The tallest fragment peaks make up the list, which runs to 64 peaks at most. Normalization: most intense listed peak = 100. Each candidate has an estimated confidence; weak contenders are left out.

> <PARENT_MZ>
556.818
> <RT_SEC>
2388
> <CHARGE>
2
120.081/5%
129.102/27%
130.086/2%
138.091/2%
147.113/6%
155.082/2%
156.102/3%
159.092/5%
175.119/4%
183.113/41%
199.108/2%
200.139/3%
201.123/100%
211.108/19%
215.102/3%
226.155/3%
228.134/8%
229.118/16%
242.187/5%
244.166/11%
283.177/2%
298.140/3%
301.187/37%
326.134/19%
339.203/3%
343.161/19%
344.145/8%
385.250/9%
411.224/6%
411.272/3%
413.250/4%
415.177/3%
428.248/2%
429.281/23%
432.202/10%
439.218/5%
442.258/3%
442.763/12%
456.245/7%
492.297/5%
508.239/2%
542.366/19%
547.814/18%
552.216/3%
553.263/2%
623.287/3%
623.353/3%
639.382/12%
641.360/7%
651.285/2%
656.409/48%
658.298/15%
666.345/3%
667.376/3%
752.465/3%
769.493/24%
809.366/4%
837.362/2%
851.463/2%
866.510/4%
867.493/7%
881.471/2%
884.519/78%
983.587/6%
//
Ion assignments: y1 147.113 | y2 244.166 | y3 301.187 | y4 429.281 | y5 542.366 | y6 656.409 | y7 769.493 | y7²⁺ 385.250 | y8 884.519 | y8²⁺ 442.763 | y9 983.587 | y9²⁺ 492.297 | b2 229.118 | b3 344.145 | y1-H2O 129.102 | y1-NH3 130.086 | y2-H2O 226.155 | y3-H2O 283.177 | y4-H2O 411.272 | y6-NH3 639.382 | y7-NH3 752.465 | y8-H2O 866.510 | y8-NH3 867.493 | b2-H2O 211.108 | b3-H2O 326.134 | b4-H2O 439.218 | b5-H2O 553.263 | b6-H2O 666.345 | b8-H2O 851.463 | a2 201.123 | p-H2O²⁺ 547.814 | internal GP 155.082 | internal LN-CO 200.139 | internal VD 215.102 | internal LN 228.134 | internal LK 242.187 | internal DLN 343.161 | internal NLKG 413.250 | internal DLNL 456.245
Best hit: EVDLNLKGPK [99%]
Taxon: Homo sapiens | Measured neutral mass: 1111.621 Da | Order not fixed by the main ion series: none

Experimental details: Taxon: Homo sapiens. Sample conditions: clinical group: histologically normal; time: fetal; material: gut; extract: basic reversed-phase peptide fractionation; method: basic reversed-phase fractionation, LTQ Orbitrap Elite; fraction: 13. Note that fragmentation was by HCD.